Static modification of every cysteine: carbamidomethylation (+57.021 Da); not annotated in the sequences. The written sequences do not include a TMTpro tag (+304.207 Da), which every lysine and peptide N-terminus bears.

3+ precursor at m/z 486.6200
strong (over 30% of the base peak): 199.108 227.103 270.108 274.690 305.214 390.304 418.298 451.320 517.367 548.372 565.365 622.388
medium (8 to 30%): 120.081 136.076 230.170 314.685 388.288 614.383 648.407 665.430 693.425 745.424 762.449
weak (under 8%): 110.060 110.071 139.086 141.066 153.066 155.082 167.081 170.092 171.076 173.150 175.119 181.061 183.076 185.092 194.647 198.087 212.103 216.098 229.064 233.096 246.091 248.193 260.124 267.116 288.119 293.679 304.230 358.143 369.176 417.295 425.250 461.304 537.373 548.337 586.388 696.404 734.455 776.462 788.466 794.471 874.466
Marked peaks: 451.320: y1; 565.365: y2; 696.404: y3; 418.298: b1; 517.367: b2; 648.407: b3; 762.449: b4; 548.337: y2-NH3; 745.424: b4-NH3; 390.304: a1; 734.455: a4; 305.214: whole tag
Best match: IVMNMNK, 99%
PTMs: only the fixed ones; Elemental formula: C51[13C]14H114N12[15N]4O16S2; Explained intensity: 42%; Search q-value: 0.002; Protein match: Very-long-chain 3-oxoacyl-CoA reductase (HSD17B12, Q53GQ0); Position in protein: 293-299; Taxon: Homo sapiens; Order not fixed by the main ion series: none

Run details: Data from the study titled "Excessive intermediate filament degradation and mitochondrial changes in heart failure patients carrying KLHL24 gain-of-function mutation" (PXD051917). Species sampled: Homo sapiens. Enzyme used for proteolysis: trypsin. How were the spectra acquired? On Orbitrap Exploris 480, using HCD.